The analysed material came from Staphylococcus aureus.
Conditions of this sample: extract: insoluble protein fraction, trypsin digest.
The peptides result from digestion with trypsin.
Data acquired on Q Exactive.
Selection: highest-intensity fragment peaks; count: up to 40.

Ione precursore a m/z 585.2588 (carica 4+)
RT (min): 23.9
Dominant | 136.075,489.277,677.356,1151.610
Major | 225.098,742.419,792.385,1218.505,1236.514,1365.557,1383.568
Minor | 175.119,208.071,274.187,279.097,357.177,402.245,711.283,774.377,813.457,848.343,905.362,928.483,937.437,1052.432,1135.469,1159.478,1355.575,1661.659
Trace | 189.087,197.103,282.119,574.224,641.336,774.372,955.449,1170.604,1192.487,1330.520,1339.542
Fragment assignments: 175.12 [y1 +R] | 274.19 [y2 +V] | 402.25 [y3 +Q] | 489.28 [y4 +S] | 677.36 [y6 +TS] | 792.39 [y7 +D] | 955.45 [y8 +Y] | 225.10 [b2 +SH] | 282.12 [b3 +G] | 574.22 [b5 +YE] | 711.28 [b6 +H] | 848.34 [b7 +H] | 905.36 [b8 +G] | 1052.43 [b9 +F] | 1383.57 [b12 +TTE] | 1661.66 [b14 +YD] | 774.37 [y7-H2O] | 937.44 [y8-H2O] | 1135.47 [b10-H2O] | 1236.51 [b11-H2O] | 1365.56 [b12-H2O] | 197.10 [a2] | 1355.58 [a12] | 189.09 [int(TS)] | 279.10 [int(YD)] | 136.08 [Imm-Y]
Putative peptide: SHGYEHHGFTTEYDTSSQVR [99%]
Modified residues: none | Error: +0.6 ppm | Intensity explained: 69% | From protein: Aminoacyltransferase FemB (femB, P0A0A8) | Protein positions: 138-157 | Species: Staphylococcus aureus | Residues the ladder does not order: S1-H2, Y4-E5, T10-E12, T15-S16